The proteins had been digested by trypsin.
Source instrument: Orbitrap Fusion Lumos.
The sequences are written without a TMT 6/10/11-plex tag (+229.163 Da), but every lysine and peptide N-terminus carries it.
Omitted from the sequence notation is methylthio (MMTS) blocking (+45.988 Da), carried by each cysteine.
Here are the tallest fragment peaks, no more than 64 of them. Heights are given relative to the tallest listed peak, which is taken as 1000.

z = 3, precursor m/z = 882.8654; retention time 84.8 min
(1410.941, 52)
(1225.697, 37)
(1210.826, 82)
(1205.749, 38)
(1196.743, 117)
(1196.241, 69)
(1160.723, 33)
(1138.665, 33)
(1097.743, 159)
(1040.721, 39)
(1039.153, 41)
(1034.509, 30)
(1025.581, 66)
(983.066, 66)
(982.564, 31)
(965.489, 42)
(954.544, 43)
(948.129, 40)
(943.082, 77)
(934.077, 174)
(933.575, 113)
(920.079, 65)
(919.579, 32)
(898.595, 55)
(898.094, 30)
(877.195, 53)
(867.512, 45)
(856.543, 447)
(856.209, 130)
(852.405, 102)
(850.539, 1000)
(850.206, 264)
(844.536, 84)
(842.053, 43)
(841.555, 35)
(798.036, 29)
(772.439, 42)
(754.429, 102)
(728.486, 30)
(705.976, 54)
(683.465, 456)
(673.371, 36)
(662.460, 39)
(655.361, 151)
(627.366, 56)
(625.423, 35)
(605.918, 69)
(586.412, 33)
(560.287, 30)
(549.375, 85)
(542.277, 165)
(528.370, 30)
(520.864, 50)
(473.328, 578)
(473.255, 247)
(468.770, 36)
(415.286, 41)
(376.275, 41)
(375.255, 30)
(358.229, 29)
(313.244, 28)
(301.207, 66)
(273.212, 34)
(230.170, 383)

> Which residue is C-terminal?
It is lysine (K).

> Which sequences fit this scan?
AGDS[+79.9663]IVLSAISILGKPLPK - near certain, 99%

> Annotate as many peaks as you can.
473.328 [y2+], 683.465 [y4+], 230.170 [tag ion], 850.206 [precursor-H3PO4+++], 473.255 [b3+], 934.077 [b15-H3PO4++ isotope], 542.277 [b4-H3PO4+], 1097.743 [y6+], 655.361 [b5-H3PO4+], 933.575 [b15-H3PO4++], 754.429 [b6-H3PO4+], 852.405 [b6+], 549.375 [y6++], 1210.826 [y7+], 605.918 [y7++], 983.066 [b15++ isotope], 1025.581 [b9-H3PO4+], 301.207 [b1+], 898.595 [y13++ isotope], 705.976 [y9++], 877.195 [precursor-NH3+++], 1410.941 [y9+], 520.864 [y5++], 867.512 [b7-H3PO4+], 842.053 [y12++ isotope], 954.544 [b8-H3PO4+], 965.489 [b7+], 415.286 [internal GK], 376.275 [y1+], 1040.721 [y5+], 662.460 [y8++], 1225.697 [b11-H3PO4+], 625.423 [internal LGKP], 841.555 [y12++], 273.212 [a1+], 1138.665 [b10-H3PO4+], 586.412 [y3+], 982.564 [b15++], 1034.509 [b8-H2O+], 528.370 [internal LGK], 898.094 [y13++], 358.229 [b2+], 798.036 [y11++]

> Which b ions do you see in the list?
b1, b2, b3, b6, b7 and b15.

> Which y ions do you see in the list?
y1, y2, y3, y4, y5, y6, y7, y8, y9, y11, y12 and y13.

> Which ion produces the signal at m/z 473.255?
Ion b3+ is the peak at m/z 473.255: the first 3 residues (AGD), charge 1+.

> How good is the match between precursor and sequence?
The deviation from the calculated m/z of 882.8653 is +0.1 ppm.